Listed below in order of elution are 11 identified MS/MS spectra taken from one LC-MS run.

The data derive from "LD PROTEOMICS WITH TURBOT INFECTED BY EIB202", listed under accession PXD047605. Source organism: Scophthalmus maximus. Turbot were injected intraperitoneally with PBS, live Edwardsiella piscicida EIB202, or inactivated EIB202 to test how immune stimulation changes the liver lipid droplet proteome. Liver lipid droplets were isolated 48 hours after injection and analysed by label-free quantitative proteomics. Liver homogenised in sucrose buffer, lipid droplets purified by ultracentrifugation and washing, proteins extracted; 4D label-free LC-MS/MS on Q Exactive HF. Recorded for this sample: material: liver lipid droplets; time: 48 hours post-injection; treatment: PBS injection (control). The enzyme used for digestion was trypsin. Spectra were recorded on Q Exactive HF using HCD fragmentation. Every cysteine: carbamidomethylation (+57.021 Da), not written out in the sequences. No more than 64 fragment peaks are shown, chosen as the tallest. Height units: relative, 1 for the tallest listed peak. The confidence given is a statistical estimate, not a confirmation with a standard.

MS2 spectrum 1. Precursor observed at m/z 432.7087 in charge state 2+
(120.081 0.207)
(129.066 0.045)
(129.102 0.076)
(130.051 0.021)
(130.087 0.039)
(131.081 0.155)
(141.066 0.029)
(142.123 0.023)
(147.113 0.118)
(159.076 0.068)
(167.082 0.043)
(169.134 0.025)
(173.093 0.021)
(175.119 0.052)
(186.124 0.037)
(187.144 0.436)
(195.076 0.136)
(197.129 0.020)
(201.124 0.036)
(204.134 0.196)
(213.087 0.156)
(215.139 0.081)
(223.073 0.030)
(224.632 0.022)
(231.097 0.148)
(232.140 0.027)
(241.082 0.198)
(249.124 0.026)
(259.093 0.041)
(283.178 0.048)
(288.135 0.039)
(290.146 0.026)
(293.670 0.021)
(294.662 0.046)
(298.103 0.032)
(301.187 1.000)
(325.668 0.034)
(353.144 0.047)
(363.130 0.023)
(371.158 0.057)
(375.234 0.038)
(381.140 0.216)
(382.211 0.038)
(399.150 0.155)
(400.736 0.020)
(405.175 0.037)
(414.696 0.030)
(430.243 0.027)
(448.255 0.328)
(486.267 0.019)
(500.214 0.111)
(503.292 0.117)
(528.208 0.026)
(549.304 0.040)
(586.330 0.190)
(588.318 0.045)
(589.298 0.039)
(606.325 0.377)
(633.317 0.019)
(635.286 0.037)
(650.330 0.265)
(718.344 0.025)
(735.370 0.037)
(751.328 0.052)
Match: EEGTFPGK (very high)
Intensity explained: 58%; Bond coverage: 7 of 7; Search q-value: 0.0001; Organism: Scophthalmus maximus; Precursor neutral mass: 863.403 Da
Peak labels: 301.19 (y3), 606.33 (y6), 448.26 (y4), 120.08 (imm F), 241.08 (b2-H2O), 204.13 (y2), 131.08 (internal-GT-CO), 399.15 (b4-H2O), 231.10 (a2), 147.11 (y1), 129.10 (y1-H2O), 159.08 (internal-GT), 283.18 (y3-H2O), 294.66 (y6-H2O++), 588.32 (y6-H2O), 259.09 (b2), 549.30 (y5), 589.30 (y6-NH3), 130.09 (y1-NH3), 735.37 (y7), 186.12 (y2-H2O), 298.10 (b3-H2O), 141.07 (internal-GT-H2O), 430.24 (y4-H2O), 249.12 (internal-TF), 718.34 (y7-NH3), 224.63 (y4++)

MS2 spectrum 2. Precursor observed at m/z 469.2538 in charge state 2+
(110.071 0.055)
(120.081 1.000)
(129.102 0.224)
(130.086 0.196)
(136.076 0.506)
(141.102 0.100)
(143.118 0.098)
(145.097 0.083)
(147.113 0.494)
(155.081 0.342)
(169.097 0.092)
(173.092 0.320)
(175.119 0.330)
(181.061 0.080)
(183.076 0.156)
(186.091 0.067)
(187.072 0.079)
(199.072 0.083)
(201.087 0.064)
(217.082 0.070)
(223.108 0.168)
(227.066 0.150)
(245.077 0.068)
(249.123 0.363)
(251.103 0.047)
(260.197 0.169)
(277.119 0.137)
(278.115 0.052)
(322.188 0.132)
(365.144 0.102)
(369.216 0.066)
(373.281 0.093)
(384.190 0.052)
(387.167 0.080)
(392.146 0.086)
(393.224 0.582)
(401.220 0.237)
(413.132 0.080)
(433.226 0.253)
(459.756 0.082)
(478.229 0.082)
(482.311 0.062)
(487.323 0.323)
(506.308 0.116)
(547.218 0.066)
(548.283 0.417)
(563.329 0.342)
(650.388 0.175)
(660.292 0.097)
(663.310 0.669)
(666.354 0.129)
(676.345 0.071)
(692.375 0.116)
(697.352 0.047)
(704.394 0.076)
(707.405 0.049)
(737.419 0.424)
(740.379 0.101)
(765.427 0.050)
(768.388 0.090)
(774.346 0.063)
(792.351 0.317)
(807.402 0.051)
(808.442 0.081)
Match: EASYNLIK (very high)
Intensity explained: 31%; Bond coverage: 6 of 7; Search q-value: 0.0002; Organism: Scophthalmus maximus; Precursor neutral mass: 936.493 Da
Peak labels: 136.08 (imm Y), 147.11 (y1), 737.42 (y6), 487.32 (y4), 173.09 (a2), 129.10 (y1-H2O), 130.09 (y1-NH3), 650.39 (y5), 260.20 (y2), 183.08 (b2-H2O), 365.14 (internal-SYN), 660.29 (b6-H2O), 373.28 (y3), 478.23 (internal-SYNL), 547.22 (b5-H2O), 369.22 (y6++), 201.09 (b2)
Likely also present: EDEGIAFR (2+, m/z 468.72): 175.12 (y1), 245.08 (b2), 322.19 (y2), 393.22 (y3), 506.31 (y4), 563.33 (y5), 692.38 (y6), 807.40 (y7)

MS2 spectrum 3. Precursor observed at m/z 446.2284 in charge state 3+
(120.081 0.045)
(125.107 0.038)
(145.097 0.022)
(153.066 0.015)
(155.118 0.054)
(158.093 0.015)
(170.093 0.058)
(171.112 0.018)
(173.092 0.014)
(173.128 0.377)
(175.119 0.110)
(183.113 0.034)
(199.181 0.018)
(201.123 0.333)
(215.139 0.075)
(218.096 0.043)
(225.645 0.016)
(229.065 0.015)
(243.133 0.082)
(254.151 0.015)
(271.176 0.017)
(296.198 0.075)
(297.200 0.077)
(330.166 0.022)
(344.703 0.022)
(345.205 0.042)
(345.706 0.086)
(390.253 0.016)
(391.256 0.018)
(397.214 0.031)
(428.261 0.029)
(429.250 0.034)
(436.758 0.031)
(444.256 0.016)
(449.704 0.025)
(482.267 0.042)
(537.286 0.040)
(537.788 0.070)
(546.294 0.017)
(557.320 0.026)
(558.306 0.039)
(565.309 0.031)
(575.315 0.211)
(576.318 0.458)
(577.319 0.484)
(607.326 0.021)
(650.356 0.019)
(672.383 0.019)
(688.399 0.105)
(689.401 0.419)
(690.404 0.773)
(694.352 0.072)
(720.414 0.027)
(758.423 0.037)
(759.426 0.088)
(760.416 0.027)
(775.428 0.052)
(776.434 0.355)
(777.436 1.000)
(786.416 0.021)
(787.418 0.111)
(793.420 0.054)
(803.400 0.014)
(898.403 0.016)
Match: NMQGLVEDFKR (high)
Intensity explained: 9%; Bond coverage: 7 of 10; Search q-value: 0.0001; Precursor neutral mass: 1335.663 Da
Peak labels: 175.12 (y1), 694.35 (y5), 537.79 (y9-NH3++), 793.42 (y6), 120.08 (imm F), 218.10 (a2), 482.27 (y8++), 537.29 (y9-H2O++), 565.31 (y4), 397.21 (y6++), 546.29 (y9++), 225.65 (y3++), 229.07 (b2-NH3), 158.09 (y1-NH3)

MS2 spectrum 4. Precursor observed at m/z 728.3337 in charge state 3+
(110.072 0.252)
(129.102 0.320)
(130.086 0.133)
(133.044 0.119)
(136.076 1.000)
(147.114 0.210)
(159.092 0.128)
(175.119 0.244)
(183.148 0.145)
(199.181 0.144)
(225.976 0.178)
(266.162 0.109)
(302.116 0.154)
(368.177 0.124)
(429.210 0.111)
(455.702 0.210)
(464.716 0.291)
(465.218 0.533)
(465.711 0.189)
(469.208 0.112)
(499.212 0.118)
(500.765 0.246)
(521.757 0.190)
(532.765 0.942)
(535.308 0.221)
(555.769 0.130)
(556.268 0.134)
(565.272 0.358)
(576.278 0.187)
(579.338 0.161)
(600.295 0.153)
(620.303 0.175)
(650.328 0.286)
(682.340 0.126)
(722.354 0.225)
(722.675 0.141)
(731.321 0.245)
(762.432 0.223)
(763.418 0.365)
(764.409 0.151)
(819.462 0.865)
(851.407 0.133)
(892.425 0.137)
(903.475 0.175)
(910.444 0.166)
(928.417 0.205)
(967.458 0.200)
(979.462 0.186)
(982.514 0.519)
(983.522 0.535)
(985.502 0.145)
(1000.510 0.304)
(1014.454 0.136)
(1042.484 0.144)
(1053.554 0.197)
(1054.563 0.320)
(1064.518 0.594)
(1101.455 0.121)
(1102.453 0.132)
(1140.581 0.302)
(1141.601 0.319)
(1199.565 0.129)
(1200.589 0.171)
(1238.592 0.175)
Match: QATQGPCTTSSPGM[Oxidation]LDFVNR (very high)
Intensity explained: 32%; Bond coverage: 10 of 19; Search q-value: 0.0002; Precursor neutral mass: 2181.979 Da
Peak labels: 532.77 (y9++), 1064.52 (y9), 763.42 (y6), 565.27 (b6-H2O), 650.33 (y5), 500.77 (y9-CH4SO++), 175.12 (y1), 535.31 (y4), 967.46 (y8), 576.28 (y10++), 1238.59 (y11), 903.48 (y8-CH4SO), 910.44 (y7), 302.12 (internal-PGM[Oxidation]), 892.43 (y7-H2O), 1102.45 (b11-NH3), 1101.46 (b11-H2O), 133.04 (imm C(cam)), 469.21 (b5-NH3), 429.21 (b4)

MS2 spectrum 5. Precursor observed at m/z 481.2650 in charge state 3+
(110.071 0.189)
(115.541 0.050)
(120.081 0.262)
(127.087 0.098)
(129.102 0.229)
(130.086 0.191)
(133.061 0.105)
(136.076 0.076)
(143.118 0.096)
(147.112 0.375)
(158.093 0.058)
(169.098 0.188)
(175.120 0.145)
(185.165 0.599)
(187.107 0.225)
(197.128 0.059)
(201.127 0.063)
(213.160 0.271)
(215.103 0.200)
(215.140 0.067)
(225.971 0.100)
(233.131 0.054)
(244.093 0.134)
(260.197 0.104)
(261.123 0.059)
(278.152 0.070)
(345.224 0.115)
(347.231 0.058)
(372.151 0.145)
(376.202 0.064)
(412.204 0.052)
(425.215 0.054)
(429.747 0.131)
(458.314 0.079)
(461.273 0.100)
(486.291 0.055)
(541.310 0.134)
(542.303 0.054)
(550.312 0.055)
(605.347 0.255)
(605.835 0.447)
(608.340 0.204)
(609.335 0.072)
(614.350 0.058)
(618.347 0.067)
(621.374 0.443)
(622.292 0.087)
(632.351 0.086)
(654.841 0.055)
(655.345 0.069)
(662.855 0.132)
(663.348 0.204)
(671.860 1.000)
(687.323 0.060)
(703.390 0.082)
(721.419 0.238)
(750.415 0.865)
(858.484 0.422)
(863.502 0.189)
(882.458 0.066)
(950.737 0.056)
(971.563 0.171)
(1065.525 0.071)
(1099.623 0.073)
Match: VDQQLHIFNSLK (very high)
Intensity explained: 54%; Bond coverage: 11 of 11; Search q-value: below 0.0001; Precursor neutral mass: 1440.773 Da
Peak labels: 671.86 (y11++), 605.84 (y10-NH3++), 858.48 (y7), 147.11 (y1), 120.08 (imm F), 605.35 (y10-H2O++), 721.42 (y6), 129.10 (y1-H2O), 187.11 (a2), 608.34 (y5), 663.35 (y11-NH3++), 215.10 (b2), 130.09 (y1-NH3), 110.07 (imm H), 971.56 (y8), 372.15 (internal-DQQ), 541.31 (y9-H2O++), 244.09 (internal-DQ), 662.86 (y11-H2O++), 429.75 (y7++), 260.20 (y2), 461.27 (y4), 1099.62 (y9), 614.35 (y10++), 347.23 (y3), 550.31 (y9++), 486.29 (y8++)
Likely also present: VLEYLAVR (2+, m/z 481.79): 175.12 (y1), 213.16 (b2), 345.22 (y3), 618.35 (b5), 621.37 (y5), 750.42 (y6), 863.50 (y7)

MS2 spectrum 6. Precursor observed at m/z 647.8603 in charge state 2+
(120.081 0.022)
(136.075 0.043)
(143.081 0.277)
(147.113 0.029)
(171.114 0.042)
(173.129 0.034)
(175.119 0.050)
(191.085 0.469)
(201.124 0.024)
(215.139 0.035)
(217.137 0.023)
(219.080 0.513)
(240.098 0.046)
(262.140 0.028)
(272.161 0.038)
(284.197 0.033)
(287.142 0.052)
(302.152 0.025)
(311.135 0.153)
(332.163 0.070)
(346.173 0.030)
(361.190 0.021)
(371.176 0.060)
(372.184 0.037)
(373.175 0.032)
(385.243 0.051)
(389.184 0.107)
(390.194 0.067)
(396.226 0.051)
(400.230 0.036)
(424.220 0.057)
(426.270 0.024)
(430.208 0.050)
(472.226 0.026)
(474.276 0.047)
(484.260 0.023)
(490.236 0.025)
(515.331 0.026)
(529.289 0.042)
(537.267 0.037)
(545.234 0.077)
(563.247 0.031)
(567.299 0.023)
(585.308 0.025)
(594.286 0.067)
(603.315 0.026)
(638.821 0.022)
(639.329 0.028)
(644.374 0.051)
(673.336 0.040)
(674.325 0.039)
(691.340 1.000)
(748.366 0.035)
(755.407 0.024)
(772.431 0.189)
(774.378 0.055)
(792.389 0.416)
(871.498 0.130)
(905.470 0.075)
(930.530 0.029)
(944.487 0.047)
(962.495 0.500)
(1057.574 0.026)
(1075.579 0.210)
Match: [Gln->pyro-Glu]-QQALVQEQLVR (high)
Intensity explained: 13%; Bond coverage: 7 of 10; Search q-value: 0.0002; Precursor neutral mass: 1293.706 Da
Peak labels: 772.43 (y6), 311.14 (b3), 871.50 (y7), 424.22 (b4), 396.23 (a4), 644.37 (y5), 175.12 (y1), 240.10 (b2), 515.33 (y4), 755.41 (y6-NH3)

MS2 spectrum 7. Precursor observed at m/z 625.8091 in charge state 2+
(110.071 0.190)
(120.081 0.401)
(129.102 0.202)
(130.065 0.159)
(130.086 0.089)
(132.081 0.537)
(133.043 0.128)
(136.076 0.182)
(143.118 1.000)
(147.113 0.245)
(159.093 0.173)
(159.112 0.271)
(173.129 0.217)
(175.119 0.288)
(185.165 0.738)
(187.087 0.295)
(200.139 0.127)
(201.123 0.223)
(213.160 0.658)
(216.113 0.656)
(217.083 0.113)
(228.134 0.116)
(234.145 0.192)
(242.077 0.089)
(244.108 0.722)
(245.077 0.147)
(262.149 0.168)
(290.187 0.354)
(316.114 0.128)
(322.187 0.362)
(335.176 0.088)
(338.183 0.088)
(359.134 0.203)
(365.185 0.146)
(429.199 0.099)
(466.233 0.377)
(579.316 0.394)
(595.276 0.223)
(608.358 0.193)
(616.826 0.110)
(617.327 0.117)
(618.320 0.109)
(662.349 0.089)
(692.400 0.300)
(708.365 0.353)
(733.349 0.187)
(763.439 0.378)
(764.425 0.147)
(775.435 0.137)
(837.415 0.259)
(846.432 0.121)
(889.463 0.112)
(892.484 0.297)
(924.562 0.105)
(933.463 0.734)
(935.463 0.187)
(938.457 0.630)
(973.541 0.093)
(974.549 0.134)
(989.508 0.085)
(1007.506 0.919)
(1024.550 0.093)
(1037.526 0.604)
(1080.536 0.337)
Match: GWDEAILTMSK (very high)
Intensity explained: 31%; Bond coverage: 9 of 10; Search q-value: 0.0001; Precursor neutral mass: 1249.604 Da
Peak labels: 1007.51 (y9), 244.11 (b2), 216.11 (a2), 579.32 (y5), 763.44 (y7), 466.23 (y4), 692.40 (y6), 892.48 (y8), 147.11 (y1), 359.13 (b3), 129.10 (y1-H2O), 234.15 (y2), 159.09 (imm W), 365.19 (y3), 316.11 (internal-DEA), 429.20 (internal-DEAI), 130.09 (y1-NH3)

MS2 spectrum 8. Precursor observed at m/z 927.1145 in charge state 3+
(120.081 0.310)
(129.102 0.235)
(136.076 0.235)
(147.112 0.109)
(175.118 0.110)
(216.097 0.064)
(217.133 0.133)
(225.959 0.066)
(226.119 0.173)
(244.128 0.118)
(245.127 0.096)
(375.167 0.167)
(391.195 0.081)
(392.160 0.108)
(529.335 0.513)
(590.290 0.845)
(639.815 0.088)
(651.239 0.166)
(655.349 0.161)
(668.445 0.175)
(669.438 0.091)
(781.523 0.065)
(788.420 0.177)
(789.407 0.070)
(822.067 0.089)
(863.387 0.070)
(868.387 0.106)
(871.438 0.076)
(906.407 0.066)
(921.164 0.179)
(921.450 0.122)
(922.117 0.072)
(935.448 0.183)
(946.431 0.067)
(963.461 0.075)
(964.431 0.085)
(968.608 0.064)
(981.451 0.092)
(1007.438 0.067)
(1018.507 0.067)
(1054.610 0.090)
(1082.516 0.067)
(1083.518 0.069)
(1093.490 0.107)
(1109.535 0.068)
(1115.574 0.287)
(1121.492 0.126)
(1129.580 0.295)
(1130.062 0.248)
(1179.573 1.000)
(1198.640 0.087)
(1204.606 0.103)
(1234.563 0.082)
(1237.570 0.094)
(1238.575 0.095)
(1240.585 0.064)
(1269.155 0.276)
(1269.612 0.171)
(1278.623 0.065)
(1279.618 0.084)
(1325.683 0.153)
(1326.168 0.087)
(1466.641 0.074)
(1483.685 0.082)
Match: GSVFFSNEIQQYTVPFM[Oxidation]GSDPSVVK (very high)
Intensity explained: 61%; Bond coverage: 13 of 24; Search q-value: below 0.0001; Precursor neutral mass: 2778.322 Da
Peak labels: 1179.57 (y11), 590.29 (y11++), 529.34 (y5), 120.08 (imm F), 1115.57 (y11-CH4SO), 129.10 (y1-H2O), 136.08 (imm Y), 935.45 (y9), 788.42 (y8), 226.12 (b3-H2O), 651.24 (internal-PFM[Oxidation]GSD), 217.13 (internal-PF-CO), 921.45 (parent-NH3+++), 244.13 (b3), 147.11 (y1), 392.16 (internal-PFM[Oxidation]), 868.39 (b8), 245.13 (internal-PF), 1238.58 (b11 M+1), 1237.57 (b11), 981.45 (b9), 639.82 (y12++), 964.43 (b9-NH3), 1279.62 (y12 M+1), 1483.69 (b13-H2O), 391.20 (b4), 963.46 (b9-H2O), 1083.52 (y10 M+1), 1109.54 (b10), 1082.52 (y10), 1278.62 (y12)

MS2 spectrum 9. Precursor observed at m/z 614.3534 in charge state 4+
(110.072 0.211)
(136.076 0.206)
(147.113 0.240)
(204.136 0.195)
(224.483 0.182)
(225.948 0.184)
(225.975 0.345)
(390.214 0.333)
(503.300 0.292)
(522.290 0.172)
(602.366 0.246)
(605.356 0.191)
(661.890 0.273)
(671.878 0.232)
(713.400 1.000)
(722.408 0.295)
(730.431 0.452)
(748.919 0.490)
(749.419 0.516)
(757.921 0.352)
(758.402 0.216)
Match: SIHALQESLHLITAPLQVIWGK (high)
Intensity explained: 73%; Bond coverage: 9 of 21; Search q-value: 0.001; Precursor neutral mass: 2453.384 Da
Peak labels: 713.40 (y6-NH3), 749.42 (b14-NH3++), 748.92 (b14-H2O++), 730.43 (y6), 757.92 (b14++), 390.21 (y3), 722.41 (b13++), 503.30 (y4), 602.37 (y5), 147.11 (y1), 671.88 (b12++), 110.07 (imm H), 204.14 (y2)

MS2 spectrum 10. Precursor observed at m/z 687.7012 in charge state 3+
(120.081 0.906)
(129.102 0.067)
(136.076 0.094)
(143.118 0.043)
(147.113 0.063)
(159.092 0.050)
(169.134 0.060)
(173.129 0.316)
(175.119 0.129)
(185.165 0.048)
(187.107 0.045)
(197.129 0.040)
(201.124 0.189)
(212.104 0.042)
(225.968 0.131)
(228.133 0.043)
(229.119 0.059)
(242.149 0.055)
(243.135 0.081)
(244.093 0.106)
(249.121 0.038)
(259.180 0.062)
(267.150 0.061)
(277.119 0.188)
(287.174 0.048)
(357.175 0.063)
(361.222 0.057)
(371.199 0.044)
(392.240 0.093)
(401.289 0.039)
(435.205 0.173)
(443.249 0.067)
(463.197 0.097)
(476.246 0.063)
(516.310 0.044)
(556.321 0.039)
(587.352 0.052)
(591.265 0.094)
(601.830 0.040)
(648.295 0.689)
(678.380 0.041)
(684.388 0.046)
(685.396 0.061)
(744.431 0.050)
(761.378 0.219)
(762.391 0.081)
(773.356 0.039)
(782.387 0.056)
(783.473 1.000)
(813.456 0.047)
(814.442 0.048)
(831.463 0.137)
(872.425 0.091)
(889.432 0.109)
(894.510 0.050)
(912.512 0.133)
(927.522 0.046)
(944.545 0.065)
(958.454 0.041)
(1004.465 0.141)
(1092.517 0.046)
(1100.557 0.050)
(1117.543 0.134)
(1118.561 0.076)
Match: TVLELQFLLDQLGDDSVR (very high)
Intensity explained: 53%; Bond coverage: 13 of 17; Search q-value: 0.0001; Precursor neutral mass: 2060.082 Da
Peak labels: 120.08 (imm F), 648.30 (y6), 173.13 (a2), 761.38 (y7), 201.12 (b2), 1004.47 (y9), 831.46 (b7), 1117.54 (y10), 175.12 (y1), 889.43 (y8), 244.09 (internal-DQ), 591.27 (y5), 243.14 (internal-LE), 443.25 (b4), 944.55 (b8), 476.25 (y4), 357.18 (internal-LDQ), 229.12 (internal-LD), 361.22 (y3), 242.15 (internal-LQ), 814.44 (b7-NH3), 813.46 (b7-H2O), 927.52 (b8-NH3), 684.39 (b6), 187.11 (internal-SV)

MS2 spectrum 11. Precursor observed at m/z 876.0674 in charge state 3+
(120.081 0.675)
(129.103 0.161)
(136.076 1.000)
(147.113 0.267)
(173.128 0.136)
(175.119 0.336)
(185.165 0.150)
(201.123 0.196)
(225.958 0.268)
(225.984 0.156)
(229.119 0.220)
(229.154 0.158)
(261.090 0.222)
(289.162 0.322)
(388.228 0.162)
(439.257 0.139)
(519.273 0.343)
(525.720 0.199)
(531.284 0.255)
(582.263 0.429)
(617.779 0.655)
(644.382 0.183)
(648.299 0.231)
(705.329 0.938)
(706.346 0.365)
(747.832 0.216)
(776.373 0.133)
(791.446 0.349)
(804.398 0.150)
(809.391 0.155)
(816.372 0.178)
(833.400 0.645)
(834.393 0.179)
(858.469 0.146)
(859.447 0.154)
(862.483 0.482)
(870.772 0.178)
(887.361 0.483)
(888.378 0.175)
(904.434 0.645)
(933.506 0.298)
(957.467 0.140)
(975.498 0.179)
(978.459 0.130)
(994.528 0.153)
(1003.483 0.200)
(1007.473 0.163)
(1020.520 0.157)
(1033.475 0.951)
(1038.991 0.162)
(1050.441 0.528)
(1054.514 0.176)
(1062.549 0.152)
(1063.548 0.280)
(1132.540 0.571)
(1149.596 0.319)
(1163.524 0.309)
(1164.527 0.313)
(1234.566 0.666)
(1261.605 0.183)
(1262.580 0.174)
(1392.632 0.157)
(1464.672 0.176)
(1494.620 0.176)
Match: DLHDMFQYLAMEVEAQGEMVNR (very high)
Intensity explained: 62%; Bond coverage: 15 of 21; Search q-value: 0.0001; Precursor neutral mass: 2625.180 Da
Peak labels: 136.08 (imm Y), 1033.48 (y9), 705.33 (y6), 120.08 (imm F), 1234.57 (b10), 617.78 (b10++), 904.43 (y8), 833.40 (y7), 1132.54 (y10), 1050.44 (b8), 887.36 (b7), 582.26 (b9++), 519.27 (y4), 175.12 (y1), 289.16 (y2), 1164.53 (b9 M+1), 1163.52 (b9), 261.09 (internal-ME), 229.12 (b2), 747.83 (b12++), 525.72 (b8++), 201.12 (a2), 1261.61 (y11), 816.37 (y7-NH3), 1494.62 (b12), 888.38 (b15-H2O++), 388.23 (y3), 1392.63 (y12)
Likely also present: VGVQDFVLLENYTSEAAFIENLR (3+, m/z 876.45): 791.45 (y6), 858.47 (b8), 862.48 (y7), 1149.60 (y10)